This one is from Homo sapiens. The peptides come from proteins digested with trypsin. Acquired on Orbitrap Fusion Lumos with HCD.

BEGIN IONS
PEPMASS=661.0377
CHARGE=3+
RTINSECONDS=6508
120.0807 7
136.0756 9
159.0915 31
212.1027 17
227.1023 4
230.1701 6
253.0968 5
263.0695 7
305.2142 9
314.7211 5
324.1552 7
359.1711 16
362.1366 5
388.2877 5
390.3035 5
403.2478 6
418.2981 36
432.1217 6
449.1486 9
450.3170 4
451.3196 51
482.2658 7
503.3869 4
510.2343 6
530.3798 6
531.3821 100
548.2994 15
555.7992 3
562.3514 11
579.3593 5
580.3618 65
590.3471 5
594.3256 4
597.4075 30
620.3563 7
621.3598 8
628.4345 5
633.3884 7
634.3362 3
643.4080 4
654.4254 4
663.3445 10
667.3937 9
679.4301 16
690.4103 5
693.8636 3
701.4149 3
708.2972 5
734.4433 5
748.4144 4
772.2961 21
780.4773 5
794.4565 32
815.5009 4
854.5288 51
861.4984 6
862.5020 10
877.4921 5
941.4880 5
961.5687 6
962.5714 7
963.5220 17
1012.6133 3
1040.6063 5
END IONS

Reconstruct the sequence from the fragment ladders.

Neutral precursor mass: 1980.091 Da, from m/z 661.0377 at charge 3+.

Beginning at water plus a proton (19.018), read the y ions from the C-terminus:
y1 451.3196: +432.3018 = K(+304.21)
y2 580.3618: +129.0422 = E
y3 679.4301: +99.0683 = V
y4 794.4565: +115.0264 = D
y5 941.4880: +147.0315 = M(+15.99)
From the last y ion to the intact peptide (MH+): 1039.61 = a gap (residues unknown)

Beginning at a proton (1.007), read the b ions from the N-terminus:
b1 418.2981: +417.2908 = L/I with the terminal +304.21
b2 531.3821: +113.0840 = L/I
b3 628.4345: +97.0524 = P
b5 854.5288: +226.0943 = a mass that would fit E + P
b6 1040.6063: +186.0775 = W

Partial sequence: [TMTpro]-LLP(226.0943 Da)WM[Oxidation]DVEK[TMTpro]. Mass does not tell L from I, so L stands for either.

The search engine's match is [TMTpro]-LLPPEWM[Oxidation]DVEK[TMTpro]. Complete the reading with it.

Gap 226.0943 -> PE (226.095)
Peptide mass: 1980.089 Da (calculated).

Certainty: high
Peak labels:
451.32: y_1
580.36: y_2
679.43: y_3
794.46: y_4
941.49: y_5
418.30: b_1
531.38: b_2
628.43: b_3
854.53: b_5
1040.61: b_6
562.35: y_2-H2O
877.49: y_5-CH4SO
390.30: a_1
503.39: a_2
1012.61: a_6
227.10: internal-PE
263.07: internal-M[Oxidation]D
324.16: internal-PPE
362.14: internal-M[Oxidation]DV
449.15: internal-WM[Oxidation]D
510.23: internal-PPEW
772.30: internal-PPEWM[Oxidation]D
159.09: immonium W
305.21: cleaved tag